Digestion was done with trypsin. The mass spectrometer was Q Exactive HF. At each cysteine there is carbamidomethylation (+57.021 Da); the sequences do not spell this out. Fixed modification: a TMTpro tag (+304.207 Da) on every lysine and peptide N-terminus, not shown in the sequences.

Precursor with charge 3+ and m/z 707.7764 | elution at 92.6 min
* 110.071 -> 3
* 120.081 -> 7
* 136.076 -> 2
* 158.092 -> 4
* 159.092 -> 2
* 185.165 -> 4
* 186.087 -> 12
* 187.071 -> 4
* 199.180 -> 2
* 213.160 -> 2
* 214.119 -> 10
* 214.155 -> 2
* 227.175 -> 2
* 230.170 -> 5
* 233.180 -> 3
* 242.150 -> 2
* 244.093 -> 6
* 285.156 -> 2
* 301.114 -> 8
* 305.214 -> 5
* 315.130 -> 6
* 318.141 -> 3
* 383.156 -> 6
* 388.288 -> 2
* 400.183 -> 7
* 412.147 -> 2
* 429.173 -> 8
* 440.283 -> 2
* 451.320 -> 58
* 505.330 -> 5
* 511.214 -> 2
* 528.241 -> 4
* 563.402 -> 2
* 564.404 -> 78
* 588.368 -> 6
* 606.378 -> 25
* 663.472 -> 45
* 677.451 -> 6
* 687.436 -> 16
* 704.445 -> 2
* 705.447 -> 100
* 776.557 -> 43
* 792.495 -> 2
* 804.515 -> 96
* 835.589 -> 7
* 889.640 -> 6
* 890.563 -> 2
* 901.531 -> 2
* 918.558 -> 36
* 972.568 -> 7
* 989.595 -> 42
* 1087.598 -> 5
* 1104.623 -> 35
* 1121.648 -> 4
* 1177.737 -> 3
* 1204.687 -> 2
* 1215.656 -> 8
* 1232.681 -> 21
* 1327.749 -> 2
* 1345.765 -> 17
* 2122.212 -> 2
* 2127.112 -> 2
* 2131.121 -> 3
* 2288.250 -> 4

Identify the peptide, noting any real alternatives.
LSTVVNADQILVIK - firm

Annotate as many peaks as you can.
[(451.320, "y1"), (564.404, "y2"), (663.472, "y3"), (776.557, "y4"), (889.640, "y5"), (505.330, "b2"), (606.378, "b3"), (705.447, "b4"), (804.515, "b5"), (918.558, "b6"), (989.595, "b7"), (1104.623, "b8"), (1232.681, "b9"), (1345.765, "b10"), (588.368, "b3-18"), (687.436, "b4-18"), (901.531, "b6-17"), (972.568, "b7-17"), (1087.598, "b8-17"), (1215.656, "b9-17"), (1327.749, "b10-18"), (677.451, "a4"), (890.563, "a6"), (1204.687, "a9"), (158.092, "NA-28 internal"), (185.165, "LV-28 internal"), (186.087, "NA internal"), (187.071, "AD internal"), (199.180, "IL-28 internal"), (213.160, "LV internal"), (214.119, "VN internal"), (214.155, "QI-28 internal"), (227.175, "IL internal"), (242.150, "QI internal"), (244.093, "DQ internal"), (285.156, "VNA internal"), (301.114, "NAD internal"), (315.130, "ADQ internal"), (400.183, "VNAD internal"), (429.173, "NADQ internal"), (305.214, "whole tag")]